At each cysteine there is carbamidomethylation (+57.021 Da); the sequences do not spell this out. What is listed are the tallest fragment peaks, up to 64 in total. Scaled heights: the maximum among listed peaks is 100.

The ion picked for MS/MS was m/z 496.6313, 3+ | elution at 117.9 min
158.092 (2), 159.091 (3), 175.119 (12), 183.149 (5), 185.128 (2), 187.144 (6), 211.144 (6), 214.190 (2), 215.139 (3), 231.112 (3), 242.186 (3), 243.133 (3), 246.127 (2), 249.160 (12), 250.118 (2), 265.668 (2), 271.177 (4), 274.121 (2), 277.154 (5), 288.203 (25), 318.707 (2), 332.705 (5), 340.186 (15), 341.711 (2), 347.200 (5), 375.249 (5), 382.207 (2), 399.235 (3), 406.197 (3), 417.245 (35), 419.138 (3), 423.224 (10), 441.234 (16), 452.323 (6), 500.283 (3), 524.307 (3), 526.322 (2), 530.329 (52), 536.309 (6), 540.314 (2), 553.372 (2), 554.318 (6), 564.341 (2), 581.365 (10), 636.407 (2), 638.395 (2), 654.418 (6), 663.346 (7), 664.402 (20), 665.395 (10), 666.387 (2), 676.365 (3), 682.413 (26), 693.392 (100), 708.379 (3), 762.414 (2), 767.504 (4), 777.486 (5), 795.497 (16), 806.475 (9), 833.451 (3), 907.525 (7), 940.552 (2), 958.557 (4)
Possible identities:
1. KLPLETIYLEIR, probability 99%
Modified residues: none
Chemical formula: C70H118N16O19
Monoisotopic mass: 1486.8759 Da
Mass error: -2.6 ppm
Bonds covered: 9 of 11
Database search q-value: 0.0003
Measured neutral mass: 1486.872 Da
Order not shown by the fragments: K1-L2, P3-L4
Assignments:
158.092 2 y(1)-NH3
159.091 3 none
175.119 12 y(1)
183.149 5 internal LP-CO
185.128 2 none
187.144 6 internal TI-CO
211.144 6 internal LP
214.190 2 a(2)
215.139 3 internal TI
231.112 3 none
242.186 3 b(2)
243.133 3 internal LE
246.127 2 none
249.160 12 internal IY-CO
250.118 2 none
265.668 2 y(4)++
271.177 4 y(2)-NH3
274.121 2 none
277.154 5 internal IY
288.203 25 y(2)
318.707 2 none
332.705 5 b(6)-H2O++
340.186 15 internal PLE
341.711 2 b(6)++
347.200 5 y(5)++
375.249 5 none
382.207 2 none
399.235 3 y(3)-H2O
406.197 3 internal YLE
417.245 35 y(3)
419.138 3 none
423.224 10 none
441.234 16 internal PLET
452.323 6 b(4)
500.283 3 none
524.307 3 none
526.322 2 none
530.329 52 y(4)
536.309 6 none
540.314 2 none
553.372 2 a(5)
554.318 6 internal PLETI
564.341 2 b(5)-NH3
581.365 10 b(5)
636.407 2 none
638.395 2 none
654.418 6 a(6)
663.346 7 none
664.402 20 b(6)-H2O
665.395 10 none
666.387 2 none
676.365 3 y(5)-NH3
682.413 26 b(6)
693.392 100 y(5)
708.379 3 none
762.414 2 none
767.504 4 a(7)
777.486 5 b(7)-H2O
795.497 16 b(7)
806.475 9 y(6)
833.451 3 none
907.525 7 y(7)
940.552 2 b(8)-H2O
958.557 4 b(8)

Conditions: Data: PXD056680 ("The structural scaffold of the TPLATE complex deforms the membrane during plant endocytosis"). The sample originates from Arabidopsis thaliana. The sample was digested using trypsin.